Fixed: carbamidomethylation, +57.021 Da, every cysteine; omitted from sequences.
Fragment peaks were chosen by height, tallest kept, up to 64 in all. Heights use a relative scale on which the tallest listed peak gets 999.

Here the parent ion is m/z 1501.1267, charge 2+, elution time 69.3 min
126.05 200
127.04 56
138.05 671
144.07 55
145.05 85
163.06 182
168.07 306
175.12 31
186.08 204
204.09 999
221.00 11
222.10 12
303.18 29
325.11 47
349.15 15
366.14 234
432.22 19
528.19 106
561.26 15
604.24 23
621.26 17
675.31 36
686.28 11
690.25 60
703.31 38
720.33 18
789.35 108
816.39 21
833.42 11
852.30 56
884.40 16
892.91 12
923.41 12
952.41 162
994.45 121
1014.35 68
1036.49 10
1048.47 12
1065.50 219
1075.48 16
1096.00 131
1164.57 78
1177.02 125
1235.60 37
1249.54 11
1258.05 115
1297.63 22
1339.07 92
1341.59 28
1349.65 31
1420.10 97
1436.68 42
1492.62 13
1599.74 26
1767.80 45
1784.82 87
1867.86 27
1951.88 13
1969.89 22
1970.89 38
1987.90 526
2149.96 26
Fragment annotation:
y1 +R: 175.12
y2 +Q: 303.18
y3 +E: 432.22
y4 +E: 561.26
y5 +N: 675.31
y6 +N: 789.35
y7 +Y: 952.41
y8 +L: 1065.50
y9 +V: 1164.57
y10 +A: 1235.60
y11 +N: 1349.65
y12 +S: 1436.68
y13 +Y: 1599.74
b3 +ANY: 349.15
b6 +SNA: 621.26
b7 +V: 720.33
b8 +L: 833.42
y8-NH3: 1048.47
b6-NH3: 604.24
b7-NH3: 703.31
b8-NH3: 816.39
HexNAc fragment oxonium: 138.05
HexNAc fragment oxonium: 144.07
HexNAc-2H2O oxonium: 168.07
HexNAc-H2O oxonium: 186.08
HexNAc oxonium: 204.09
HexHexNAc oxonium: 366.14
Hex2HexNAc oxonium: 528.19
Y0++: 892.91
Y1++: 994.45
Y2++: 1096.00
Y3++: 1177.02
Y4++: 1258.05
Y5++: 1339.07
Y0: 1784.82
Y1: 1987.90
Candidates:
#1 AN[+1216.4229]YSNAVLYNNEEQR	probable, 90%
Chemical formula: C121H189N25O63
Monoisotopic mass: 3000.2354 Da
Bond coverage: 13 of 14
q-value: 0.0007
Measured neutral mass: 3000.239 Da
Order taken from the database: A1-N2

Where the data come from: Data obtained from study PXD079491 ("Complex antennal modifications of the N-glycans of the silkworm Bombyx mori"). Taxon: Bombyx mori. Digestion enzyme: trypsin. The instrument was Q Exactive HF, and the fragmentation method was HCD.